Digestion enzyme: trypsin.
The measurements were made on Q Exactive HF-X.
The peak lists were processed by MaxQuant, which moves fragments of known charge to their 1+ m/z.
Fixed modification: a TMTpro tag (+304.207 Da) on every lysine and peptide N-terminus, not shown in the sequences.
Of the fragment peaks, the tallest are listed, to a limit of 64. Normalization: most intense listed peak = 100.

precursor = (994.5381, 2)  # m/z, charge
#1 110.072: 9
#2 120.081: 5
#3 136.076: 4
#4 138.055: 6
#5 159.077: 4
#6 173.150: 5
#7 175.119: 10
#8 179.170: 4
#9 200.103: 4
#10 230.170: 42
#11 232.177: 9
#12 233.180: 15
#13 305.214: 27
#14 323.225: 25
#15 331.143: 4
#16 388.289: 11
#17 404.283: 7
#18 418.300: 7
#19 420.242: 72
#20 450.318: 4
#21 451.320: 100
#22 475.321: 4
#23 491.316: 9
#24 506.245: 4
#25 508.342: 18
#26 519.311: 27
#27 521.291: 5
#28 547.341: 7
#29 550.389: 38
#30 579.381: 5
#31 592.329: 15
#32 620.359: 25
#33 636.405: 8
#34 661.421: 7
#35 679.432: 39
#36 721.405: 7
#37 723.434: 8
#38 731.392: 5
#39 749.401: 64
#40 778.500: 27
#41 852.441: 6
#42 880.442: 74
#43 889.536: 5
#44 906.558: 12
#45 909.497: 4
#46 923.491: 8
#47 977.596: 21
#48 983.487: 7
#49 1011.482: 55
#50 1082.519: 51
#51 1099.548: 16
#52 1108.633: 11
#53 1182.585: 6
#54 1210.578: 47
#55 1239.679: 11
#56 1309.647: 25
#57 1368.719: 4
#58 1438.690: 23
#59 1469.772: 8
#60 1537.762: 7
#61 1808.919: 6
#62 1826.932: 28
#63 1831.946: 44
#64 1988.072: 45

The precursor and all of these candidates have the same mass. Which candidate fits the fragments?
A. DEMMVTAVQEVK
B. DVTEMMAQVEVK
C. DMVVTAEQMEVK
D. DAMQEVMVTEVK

Choice B (DVTEMMAQVEVK). Matched b and y ions per candidate: 11 for A, 21 for B, 8 for C and 8 for D.

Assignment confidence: 0.99
Fragment matches: 200.10 (AQ internal); 305.21 (whole tag); 331.14 (MAQ internal); 420.24 (b1+); 451.32 (y1+); 491.32 (a2+); 519.31 (b2+); 550.39 (y2+); 620.36 (b3+); 661.42 (y3-H2O+); 679.43 (y3+); 721.41 (a4+); 731.39 (b4-H2O+); 749.40 (b4+); 778.50 (y4+); 852.44 (a5+); 880.44 (b5+); 889.54 (y5-NH3+); 906.56 (y5+); 977.60 (y6+); 983.49 (a6+); 1011.48 (b6+); 1082.52 (b7+); 1108.63 (y7+); 1182.59 (a8+); 1210.58 (b8+); 1239.68 (y8+); 1309.65 (b9+); 1368.72 (y9+); 1438.69 (b10+); 1469.77 (y10+); 1537.76 (b11+); 1988.07 (precursor+)